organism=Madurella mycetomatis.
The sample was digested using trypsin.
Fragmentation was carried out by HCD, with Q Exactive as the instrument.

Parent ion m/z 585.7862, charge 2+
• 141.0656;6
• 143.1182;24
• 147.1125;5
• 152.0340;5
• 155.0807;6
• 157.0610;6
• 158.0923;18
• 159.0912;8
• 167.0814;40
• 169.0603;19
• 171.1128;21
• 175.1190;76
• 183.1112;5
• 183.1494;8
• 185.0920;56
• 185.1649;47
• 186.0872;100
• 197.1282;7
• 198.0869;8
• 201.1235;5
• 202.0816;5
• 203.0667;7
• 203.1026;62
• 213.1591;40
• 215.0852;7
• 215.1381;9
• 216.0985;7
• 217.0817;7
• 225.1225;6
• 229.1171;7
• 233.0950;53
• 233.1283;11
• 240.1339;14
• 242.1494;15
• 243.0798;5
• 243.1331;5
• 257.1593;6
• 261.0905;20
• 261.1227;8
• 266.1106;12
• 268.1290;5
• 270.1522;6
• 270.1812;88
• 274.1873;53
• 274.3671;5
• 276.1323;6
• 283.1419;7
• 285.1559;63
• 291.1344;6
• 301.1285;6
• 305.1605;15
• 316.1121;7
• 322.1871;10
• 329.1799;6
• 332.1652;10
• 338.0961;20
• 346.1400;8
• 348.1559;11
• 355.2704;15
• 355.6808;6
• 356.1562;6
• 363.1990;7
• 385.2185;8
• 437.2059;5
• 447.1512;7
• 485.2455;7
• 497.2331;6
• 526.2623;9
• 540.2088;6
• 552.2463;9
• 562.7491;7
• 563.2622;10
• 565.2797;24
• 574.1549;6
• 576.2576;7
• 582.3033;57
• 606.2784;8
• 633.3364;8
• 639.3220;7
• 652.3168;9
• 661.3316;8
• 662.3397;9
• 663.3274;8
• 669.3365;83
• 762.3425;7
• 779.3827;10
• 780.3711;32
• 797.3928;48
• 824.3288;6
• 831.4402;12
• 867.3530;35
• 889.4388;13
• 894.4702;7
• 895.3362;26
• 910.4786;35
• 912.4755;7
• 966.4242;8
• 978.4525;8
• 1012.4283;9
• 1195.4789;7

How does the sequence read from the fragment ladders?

Precursor (2+) at m/z 585.7862: neutral mass 1169.558 Da.

y-ion series, C-terminus onward, starting at 19.018 (water plus a proton):
y1 175.1190: +156.1012 = R
y2 322.1871: +147.0681 = F
y3 485.2455: +163.0584 = Y
y4 582.3033: +97.0578 = P
y5 669.3365: +87.0332 = S
y6 797.3928: +128.0563 = Q
y7 910.4786: +113.0858 = L/I
End of the y ladder to MH+: 260.09 = a gap, perhaps E + M

Together the steps give [gap 260.09]LQSPYFR, with each open stretch written as its mass. Leu and Ile weigh the same, so both are written L.

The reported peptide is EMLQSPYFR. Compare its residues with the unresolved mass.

EM weighs 260.083, for the gap of 260.09.
Peptide mass: 1169.554 Da (calculated).

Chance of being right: 99%
Peak assignments:
m/z 158.0923: y1-NH3
m/z 175.1190: y1
m/z 233.0950: a2
m/z 243.0798: b2-H2O
m/z 261.0905: b2
m/z 283.1419: y4-NH3++
m/z 305.1605: y2-NH3
m/z 322.1871: y2
m/z 329.1799: internal LQS
m/z 348.1559: internal SPY
m/z 485.2455: y3
m/z 565.2797: y4-NH3
m/z 582.3033: y4
m/z 669.3365: y5
m/z 779.3827: y6-H2O
m/z 780.3711: y6-NH3
m/z 797.3928: y6
m/z 910.4786: y7